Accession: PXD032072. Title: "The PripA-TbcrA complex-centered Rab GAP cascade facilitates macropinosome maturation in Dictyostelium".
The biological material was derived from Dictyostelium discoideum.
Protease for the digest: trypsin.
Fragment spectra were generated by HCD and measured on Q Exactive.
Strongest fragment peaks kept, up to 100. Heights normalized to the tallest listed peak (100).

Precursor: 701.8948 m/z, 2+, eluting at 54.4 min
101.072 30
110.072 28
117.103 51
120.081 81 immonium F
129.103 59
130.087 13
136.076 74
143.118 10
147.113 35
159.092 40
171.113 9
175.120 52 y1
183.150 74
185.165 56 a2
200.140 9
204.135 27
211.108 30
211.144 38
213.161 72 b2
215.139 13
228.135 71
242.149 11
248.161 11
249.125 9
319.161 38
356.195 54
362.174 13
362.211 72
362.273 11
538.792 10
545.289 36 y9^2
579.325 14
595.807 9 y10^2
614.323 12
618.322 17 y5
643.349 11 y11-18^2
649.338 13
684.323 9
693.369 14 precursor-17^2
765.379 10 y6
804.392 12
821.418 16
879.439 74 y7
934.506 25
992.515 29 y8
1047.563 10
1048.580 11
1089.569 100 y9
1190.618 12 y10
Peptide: VLTPINFNTLDR
Estimated probability: 0.99
Mods: none | Formula: C63H103N17O19 | Calculated monoisotopic mass: 1401.7616 Da | Matched intensity: 37% | Backbone bonds with an ion: 7 of 11 | Protein: Ribosomal protein L15, mitochondrial (mrpl15, Q54PP3) | Protein positions: 106-117 | Order not shown by the fragments: V1-L2, N8-D11